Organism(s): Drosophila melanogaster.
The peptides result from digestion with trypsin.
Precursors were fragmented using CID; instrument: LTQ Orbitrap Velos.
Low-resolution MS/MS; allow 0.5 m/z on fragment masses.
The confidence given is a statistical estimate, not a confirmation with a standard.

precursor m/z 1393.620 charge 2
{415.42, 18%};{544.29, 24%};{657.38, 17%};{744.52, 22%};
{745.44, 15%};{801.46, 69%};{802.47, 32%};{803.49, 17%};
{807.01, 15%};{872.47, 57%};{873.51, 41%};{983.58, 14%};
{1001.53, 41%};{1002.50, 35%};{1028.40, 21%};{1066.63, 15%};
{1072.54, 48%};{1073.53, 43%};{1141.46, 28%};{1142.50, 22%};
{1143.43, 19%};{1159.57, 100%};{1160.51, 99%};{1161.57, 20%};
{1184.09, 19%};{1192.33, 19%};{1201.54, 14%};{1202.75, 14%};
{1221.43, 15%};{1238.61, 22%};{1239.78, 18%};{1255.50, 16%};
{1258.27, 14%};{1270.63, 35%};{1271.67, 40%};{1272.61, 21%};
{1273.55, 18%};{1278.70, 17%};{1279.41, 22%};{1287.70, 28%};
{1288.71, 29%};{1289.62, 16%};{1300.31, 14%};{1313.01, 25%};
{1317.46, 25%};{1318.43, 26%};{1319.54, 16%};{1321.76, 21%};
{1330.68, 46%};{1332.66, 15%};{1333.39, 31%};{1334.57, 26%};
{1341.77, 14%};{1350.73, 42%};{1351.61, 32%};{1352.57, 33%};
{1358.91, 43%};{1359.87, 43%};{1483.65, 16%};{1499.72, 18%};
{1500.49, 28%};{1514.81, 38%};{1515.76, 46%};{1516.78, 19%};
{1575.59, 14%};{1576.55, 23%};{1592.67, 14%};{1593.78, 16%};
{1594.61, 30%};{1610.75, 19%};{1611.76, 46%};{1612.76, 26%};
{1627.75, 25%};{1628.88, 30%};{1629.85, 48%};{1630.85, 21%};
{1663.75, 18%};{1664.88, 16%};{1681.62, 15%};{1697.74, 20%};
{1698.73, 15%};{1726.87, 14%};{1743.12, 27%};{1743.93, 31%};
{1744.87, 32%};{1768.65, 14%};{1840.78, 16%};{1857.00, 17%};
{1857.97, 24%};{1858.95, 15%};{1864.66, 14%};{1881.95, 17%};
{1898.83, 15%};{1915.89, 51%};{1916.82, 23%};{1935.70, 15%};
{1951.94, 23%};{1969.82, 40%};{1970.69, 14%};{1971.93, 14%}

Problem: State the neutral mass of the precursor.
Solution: 2785.225 Da; that is (m/z − 1.00728) times 2.

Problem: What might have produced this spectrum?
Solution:
#1 AGGSNGSNNGNNNNLNQSAEAGSIENPGK (secure, 99%)

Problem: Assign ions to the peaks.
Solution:
y5 544.29
y6 657.38
y7 744.52
y8 801.46
y8+i 802.47
y9 872.47
y9+i 873.51
y10 1001.53
y11 1072.54
b13-NH3 1141.46
b13-NH3+i 1142.50
y12 1159.57
b14-NH3 1255.50
y13-NH3 1270.63
y13 1287.70
b16 1499.72
y15 1514.81
b17-NH3 or y16-H2O 1610.75
b17 1627.75
y16 1628.88
b18-NH3 1697.74
b18-NH3+i 1698.73
y18 1857.00

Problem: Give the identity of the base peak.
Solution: m/z 1159.57 is y12: the last 12 residues (SAEAGSIENPGK), charge 1+.

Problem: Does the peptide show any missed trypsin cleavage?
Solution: Zero.